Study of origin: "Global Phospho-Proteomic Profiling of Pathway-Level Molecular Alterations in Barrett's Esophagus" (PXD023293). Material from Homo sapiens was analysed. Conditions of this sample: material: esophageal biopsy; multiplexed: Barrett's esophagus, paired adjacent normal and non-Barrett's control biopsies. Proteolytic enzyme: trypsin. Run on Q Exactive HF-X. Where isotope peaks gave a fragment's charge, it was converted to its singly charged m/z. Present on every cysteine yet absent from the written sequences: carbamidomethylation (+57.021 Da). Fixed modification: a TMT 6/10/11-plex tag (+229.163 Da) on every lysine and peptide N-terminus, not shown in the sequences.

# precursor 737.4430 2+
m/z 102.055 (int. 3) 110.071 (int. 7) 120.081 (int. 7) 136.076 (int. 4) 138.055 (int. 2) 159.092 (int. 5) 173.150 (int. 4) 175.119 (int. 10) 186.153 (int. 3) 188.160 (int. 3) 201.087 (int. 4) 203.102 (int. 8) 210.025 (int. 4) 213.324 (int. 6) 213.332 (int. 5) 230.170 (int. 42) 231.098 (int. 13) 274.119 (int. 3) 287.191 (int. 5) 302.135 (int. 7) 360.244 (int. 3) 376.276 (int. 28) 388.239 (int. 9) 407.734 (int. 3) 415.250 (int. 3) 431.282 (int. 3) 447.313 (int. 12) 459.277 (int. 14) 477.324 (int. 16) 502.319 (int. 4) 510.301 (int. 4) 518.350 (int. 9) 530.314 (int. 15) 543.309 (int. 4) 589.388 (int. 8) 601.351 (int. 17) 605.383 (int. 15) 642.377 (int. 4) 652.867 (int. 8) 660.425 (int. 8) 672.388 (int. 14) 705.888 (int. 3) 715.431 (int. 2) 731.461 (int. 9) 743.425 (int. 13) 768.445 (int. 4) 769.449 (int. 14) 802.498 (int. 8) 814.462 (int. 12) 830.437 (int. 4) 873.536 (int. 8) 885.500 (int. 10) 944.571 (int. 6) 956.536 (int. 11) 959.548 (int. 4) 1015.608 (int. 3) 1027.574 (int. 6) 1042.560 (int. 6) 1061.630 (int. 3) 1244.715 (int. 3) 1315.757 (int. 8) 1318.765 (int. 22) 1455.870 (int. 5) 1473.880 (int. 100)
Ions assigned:
y1 +K 376.276
y2 +A 447.313
y3 +A 518.350
y4 +A 589.388
y5 +A 660.425
y6 +A 731.461
y7 +A 802.498
y8 +A 873.536
y9 +A 944.571
y10 +A 1015.608
b1 +G 287.191
b2 +T 388.239
b3 +A 459.277
b4 +A 530.314
b5 +A 601.351
b6 +A 672.388
b7 +A 743.425
b8 +A 814.462
b9 +A 885.500
b10 +A 956.536
b11 +A 1027.574
a2 360.244
a3 431.282
a4 502.319
a7 715.431
precursor 1473.880
tag ion 230.170
Sequence: GTAAAAAAAAAAK [99%]
Modifications: only the fixed ones
Calculated monoisotopic mass: 1472.8717 Da
Precursor error: -0.2 ppm
Matched intensity: 62%
Protein match: Large ribosomal subunit protein eL14 (RPL14, P50914)
Protein positions: 148-160
Protein's organism: Homo sapiens
Measured neutral mass: 1472.871 Da
Order not shown by the fragments: none